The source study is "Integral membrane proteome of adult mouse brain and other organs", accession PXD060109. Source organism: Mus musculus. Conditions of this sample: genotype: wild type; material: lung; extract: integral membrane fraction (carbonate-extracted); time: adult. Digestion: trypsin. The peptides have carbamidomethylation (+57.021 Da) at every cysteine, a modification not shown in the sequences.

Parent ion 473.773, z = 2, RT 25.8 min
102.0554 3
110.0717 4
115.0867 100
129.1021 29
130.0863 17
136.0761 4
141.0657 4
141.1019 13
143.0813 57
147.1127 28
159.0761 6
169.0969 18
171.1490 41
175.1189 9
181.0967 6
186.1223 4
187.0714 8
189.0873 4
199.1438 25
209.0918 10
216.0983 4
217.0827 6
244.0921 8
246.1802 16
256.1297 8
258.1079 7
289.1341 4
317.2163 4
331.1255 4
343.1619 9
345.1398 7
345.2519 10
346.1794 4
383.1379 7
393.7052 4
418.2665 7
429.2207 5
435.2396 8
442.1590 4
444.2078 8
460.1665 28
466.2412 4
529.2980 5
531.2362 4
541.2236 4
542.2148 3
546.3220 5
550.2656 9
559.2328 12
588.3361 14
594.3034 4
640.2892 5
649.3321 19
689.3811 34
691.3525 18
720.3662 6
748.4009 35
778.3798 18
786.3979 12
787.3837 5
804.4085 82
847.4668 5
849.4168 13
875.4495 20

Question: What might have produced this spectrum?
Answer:
1. VVVVDCKK	99%

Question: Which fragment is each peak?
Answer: y1-H2O at 129.1021, y1-NH3 at 130.0863, y1 at 147.1127, a2 at 171.1490, b2 at 199.1438, y3 at 435.2396, y4 at 550.2656, y5 at 649.3321, y6 at 748.4009, y7 at 847.4668
Apparently also in the isolation window: AADTNEVVK (2+), giving b2 at 143.0813, y2 at 246.1802, b3 at 258.1079, y3 at 345.2519, y5 at 588.3361, y6 at 689.3811, y7 at 804.4085, y8 at 875.4495